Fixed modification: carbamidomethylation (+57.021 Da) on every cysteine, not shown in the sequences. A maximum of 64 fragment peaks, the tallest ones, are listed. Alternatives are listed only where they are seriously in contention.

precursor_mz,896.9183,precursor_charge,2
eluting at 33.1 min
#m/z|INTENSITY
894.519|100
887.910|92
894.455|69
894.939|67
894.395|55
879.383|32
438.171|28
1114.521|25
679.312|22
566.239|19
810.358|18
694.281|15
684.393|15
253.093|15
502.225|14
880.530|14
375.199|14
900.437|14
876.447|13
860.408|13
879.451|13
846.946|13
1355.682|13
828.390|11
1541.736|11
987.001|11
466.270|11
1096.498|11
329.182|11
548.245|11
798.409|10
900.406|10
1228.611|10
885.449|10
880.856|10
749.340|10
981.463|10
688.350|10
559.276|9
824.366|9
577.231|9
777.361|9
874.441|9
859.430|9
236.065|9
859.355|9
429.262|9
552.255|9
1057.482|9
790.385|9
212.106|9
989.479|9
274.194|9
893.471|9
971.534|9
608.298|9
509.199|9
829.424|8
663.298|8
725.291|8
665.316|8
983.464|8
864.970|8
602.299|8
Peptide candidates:
- DHGQQIMNATTNFTSK (prob. 90%)
Modifications: none; Chemical formula: C74H117N23O27S; Calculated monoisotopic mass: 1791.8210 Da; Mass error: +0.6 ppm; Order taken from the database: D1-H2, G3-Q4, N8-A9, T11-K16
Marked peaks:
798.409  y7
983.464  y9
1114.521  y10
1355.682  y12
253.093  b2
438.171  b4
566.239  b5
679.312  b6
810.358  b7
1096.498  b10
887.910  precursor-18(2+)

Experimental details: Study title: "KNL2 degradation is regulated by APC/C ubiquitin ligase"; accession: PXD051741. Sample origin: Arabidopsis thaliana. Sample conditions: extract: IgG bead affinity purification, in-gel tryptic digest. The proteins underwent trypsin digestion. Acquisition was done on maXis.